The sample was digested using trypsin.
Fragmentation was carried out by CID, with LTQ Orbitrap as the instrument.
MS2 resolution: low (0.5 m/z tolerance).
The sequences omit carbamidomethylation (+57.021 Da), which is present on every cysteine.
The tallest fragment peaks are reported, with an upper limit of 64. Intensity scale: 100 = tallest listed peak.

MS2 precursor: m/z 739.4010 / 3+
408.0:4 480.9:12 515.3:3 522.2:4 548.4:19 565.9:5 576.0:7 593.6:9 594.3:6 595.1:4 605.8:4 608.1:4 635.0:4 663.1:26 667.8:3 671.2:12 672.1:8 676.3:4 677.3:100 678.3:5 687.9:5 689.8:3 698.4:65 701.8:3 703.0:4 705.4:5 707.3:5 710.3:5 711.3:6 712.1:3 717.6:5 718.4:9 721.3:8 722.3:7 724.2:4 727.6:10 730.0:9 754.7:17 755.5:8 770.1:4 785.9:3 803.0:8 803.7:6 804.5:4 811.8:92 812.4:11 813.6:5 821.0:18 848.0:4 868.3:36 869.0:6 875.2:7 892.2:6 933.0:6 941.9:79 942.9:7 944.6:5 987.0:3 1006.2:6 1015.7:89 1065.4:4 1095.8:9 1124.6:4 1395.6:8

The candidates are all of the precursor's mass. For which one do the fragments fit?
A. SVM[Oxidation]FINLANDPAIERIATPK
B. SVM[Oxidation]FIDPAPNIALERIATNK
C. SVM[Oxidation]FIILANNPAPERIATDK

A, namely SVM[Oxidation]FINLANDPAIERIATPK.

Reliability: 99%
Annotated peaks:
mz,ion
677.3,y18^3
811.8,y15^2
1015.7,y18^2
941.9,y17^2
698.4,y13^2
868.3,y16^2
663.1,y12^2
548.4,y10^2
821.0,b7
754.7,y14^2
480.9,b4
1395.6,y13
875.2,b8-NH3
1006.2,b9
594.3,b5
892.2,b8
605.8,y11^2
987.0,b18^2
701.8,b13^2